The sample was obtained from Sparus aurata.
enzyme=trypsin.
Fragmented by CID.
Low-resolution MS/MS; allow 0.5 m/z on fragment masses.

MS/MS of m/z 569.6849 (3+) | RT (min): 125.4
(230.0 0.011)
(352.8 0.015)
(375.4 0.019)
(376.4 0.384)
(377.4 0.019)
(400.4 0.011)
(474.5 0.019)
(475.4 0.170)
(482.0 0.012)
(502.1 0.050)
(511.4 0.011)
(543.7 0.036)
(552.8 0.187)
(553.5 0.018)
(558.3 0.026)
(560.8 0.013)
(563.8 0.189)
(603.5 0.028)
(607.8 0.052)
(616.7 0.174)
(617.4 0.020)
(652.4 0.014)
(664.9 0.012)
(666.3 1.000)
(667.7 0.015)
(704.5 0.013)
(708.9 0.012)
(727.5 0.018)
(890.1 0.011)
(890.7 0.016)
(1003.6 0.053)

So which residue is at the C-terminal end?
Lysine, K.

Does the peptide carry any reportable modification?
Modified: yes (a TMT 6/10/11-plex tag on the N-terminus and a TMT 6/10/11-plex tag on K11).

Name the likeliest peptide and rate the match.
(tmt)-AVLDVYLTQVK(tmt)
P(correct): 0.99
Competing matches: nothing close

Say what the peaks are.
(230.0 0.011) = ?
(352.8 0.015) = ?
(375.4 0.019) = ?
(376.4 0.384) = y1
(377.4 0.019) = y1 iso1
(400.4 0.011) = ?
(474.5 0.019) = ?
(475.4 0.170) = y2
(482.0 0.012) = ?
(502.1 0.050) = ?
(511.4 0.011) = ?
(543.7 0.036) = ?
(552.8 0.187) = b8++
(553.5 0.018) = ?
(558.3 0.026) = ?
(560.8 0.013) = ?
(563.8 0.189) = precursor-H2O+++
(603.5 0.028) = y3
(607.8 0.052) = b9-H2O++
(616.7 0.174) = b9++
(617.4 0.020) = ?
(652.4 0.014) = ?
(664.9 0.012) = ?
(666.3 1.000) = b10++
(667.7 0.015) = ?
(704.5 0.013) = ?
(708.9 0.012) = ?
(727.5 0.018) = b5
(890.1 0.011) = ?
(890.7 0.016) = ?
(1003.6 0.053) = b7

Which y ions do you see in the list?
y1, y2 and y3.

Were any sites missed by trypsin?
None were missed.

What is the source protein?
Apolipoprotein A-I (apoa1, O42175), residues 34 to 44 (shared; other genes: 1).